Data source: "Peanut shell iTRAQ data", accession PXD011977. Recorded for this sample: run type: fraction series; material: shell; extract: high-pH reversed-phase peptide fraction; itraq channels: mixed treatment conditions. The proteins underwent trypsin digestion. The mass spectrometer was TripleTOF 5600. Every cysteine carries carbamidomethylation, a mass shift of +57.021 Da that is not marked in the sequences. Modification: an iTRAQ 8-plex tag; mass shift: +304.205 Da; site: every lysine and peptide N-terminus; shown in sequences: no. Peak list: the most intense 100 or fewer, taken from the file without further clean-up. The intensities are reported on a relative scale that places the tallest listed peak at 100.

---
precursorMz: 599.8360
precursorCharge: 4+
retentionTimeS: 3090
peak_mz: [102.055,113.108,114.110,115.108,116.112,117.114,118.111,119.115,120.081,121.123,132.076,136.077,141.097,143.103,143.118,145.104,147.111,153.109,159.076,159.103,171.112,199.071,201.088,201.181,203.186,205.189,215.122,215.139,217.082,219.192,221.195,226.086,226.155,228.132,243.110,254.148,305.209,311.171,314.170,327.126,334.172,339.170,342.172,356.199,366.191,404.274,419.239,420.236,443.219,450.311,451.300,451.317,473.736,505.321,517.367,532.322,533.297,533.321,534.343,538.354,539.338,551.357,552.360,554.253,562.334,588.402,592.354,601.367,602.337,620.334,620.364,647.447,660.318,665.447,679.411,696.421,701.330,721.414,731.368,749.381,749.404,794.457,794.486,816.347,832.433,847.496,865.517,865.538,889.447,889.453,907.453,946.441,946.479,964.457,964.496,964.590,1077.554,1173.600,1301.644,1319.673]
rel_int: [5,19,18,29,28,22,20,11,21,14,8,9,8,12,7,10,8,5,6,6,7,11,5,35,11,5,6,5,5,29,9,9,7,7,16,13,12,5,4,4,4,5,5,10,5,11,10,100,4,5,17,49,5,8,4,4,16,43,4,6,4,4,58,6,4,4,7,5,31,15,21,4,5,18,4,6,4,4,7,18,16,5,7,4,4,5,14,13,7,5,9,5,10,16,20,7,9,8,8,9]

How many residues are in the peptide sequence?
Residue count: 17.

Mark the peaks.
451.317: y1+, 552.360: y2+, 665.447: y3+, 794.486: y4+, 865.538: y5+, 964.590: y6+, 539.338: y7++, 420.236: b1+, 533.321: b2+, 620.364: b3+, 749.404: b4+, 907.453: b6+, 964.496: b7+, 1077.554: b8+, 1319.673: b10+, 534.343: y2-H2O+, 647.447: y3-H2O+, 602.337: b3-H2O+, 832.433: b5-H2O+, 889.453: b6-H2O+, 946.479: b7-H2O+, 1173.600: b9-H2O+, 1301.644: b10-H2O+, 505.321: a2+, 592.354: a3+, 143.118: internal GL-CO, 159.076: internal TG, 171.112: internal GL, 199.071: internal SE-H2O, 201.088: internal AE, 215.139: internal LT, 217.082: internal SE, 228.132: internal LN, 314.170: internal AEL, 102.055: E immonium, 305.209: tag ion, 113.108: reporter ion, 114.110: reporter ion, 115.108: reporter ion, 116.112: reporter ion, 117.114: reporter ion, 118.111: reporter ion, 119.115: reporter ion

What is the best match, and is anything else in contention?
DLSETGGLNQLVAELTK
Match probability: 0.99

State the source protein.
Delta-1-pyrroline-5-carboxylate synthase (Ahy_B04g072623, A0A444ZNE3), residues 592 to 608; number of other genes with the same peptide: 1.